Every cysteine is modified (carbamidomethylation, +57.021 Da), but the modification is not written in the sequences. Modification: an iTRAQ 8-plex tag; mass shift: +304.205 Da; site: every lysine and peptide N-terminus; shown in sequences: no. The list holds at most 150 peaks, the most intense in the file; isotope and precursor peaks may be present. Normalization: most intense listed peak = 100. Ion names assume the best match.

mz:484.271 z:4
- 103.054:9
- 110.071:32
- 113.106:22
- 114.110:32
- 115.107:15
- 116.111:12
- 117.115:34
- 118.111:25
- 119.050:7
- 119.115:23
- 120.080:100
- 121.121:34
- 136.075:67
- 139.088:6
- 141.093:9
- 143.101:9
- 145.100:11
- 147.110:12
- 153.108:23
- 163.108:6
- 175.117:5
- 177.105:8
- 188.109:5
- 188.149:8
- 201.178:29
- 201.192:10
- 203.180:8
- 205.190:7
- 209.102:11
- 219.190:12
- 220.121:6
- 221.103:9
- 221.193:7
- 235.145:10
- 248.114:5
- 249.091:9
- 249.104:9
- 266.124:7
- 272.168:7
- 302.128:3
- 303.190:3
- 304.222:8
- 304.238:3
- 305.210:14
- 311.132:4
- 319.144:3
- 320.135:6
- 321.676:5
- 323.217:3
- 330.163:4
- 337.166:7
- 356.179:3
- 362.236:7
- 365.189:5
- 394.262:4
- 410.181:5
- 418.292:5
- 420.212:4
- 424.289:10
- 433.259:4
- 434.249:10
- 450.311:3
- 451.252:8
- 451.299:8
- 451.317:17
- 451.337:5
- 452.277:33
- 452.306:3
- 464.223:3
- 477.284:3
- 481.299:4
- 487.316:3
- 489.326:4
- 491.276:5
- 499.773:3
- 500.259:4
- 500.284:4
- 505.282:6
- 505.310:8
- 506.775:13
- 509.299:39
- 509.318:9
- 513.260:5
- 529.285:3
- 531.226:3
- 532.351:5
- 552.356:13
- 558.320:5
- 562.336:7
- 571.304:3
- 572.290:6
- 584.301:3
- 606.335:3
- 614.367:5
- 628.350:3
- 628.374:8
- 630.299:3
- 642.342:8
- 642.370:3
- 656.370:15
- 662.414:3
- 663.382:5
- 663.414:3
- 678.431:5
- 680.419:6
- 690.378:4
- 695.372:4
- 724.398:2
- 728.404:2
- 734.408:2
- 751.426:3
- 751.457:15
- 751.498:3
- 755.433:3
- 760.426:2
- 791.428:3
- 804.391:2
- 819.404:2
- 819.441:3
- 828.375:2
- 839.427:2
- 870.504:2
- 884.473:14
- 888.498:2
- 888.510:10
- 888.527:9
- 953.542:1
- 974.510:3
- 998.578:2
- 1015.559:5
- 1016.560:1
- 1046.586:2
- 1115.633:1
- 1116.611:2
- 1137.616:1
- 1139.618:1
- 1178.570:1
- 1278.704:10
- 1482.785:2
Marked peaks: 110.071 is immonium H | 113.106 is reporter ion | 114.110 is reporter ion | 115.107 is reporter ion | 116.111 is reporter ion | 117.115 is reporter ion | 118.111 is reporter ion | 119.115 is reporter ion | 121.121 is reporter ion | 136.075 is immonium Y | 305.210 is intact tag | 365.189 is int. VQH | 424.289 is a1 | 451.317 is y1 | 452.277 is b1 | 481.299 is a2 | 499.773 is y6-H2O²⁺ | 500.284 is y6-NH3²⁺ | 509.299 is b2 | 552.356 is y2 | 558.320 is y7²⁺ | 628.374 is a3 | 656.370 is b3 | 662.414 is y3-H2O | 663.382 is y3-NH3 | 663.414 is y3-H2O iso1 | 680.419 is y3 | 751.457 is y4 | 791.428 is a4 | 819.441 is b4 | 870.504 is y5-H2O | 888.527 is y5 | 998.578 is y6-H2O | 1115.633 is y7 | 1278.704 is y8 | 1482.785 is y10
Candidate peptides:
1. FGFYVQHAQTK [99%]
Calculated monoisotopic mass: 1933.0671 Da
Matched intensity: 44%
Bond coverage: 9 of 10
Neutral mass: 1933.055 Da

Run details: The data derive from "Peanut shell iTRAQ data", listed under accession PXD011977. Sample species: Arachis hypogaea. The sample: run type: fraction series; material: shell; extract: high-pH reversed-phase peptide fraction; itraq channels: mixed treatment conditions. The protein sample was treated with trypsin for digestion. Analysis was carried out on TripleTOF 5600.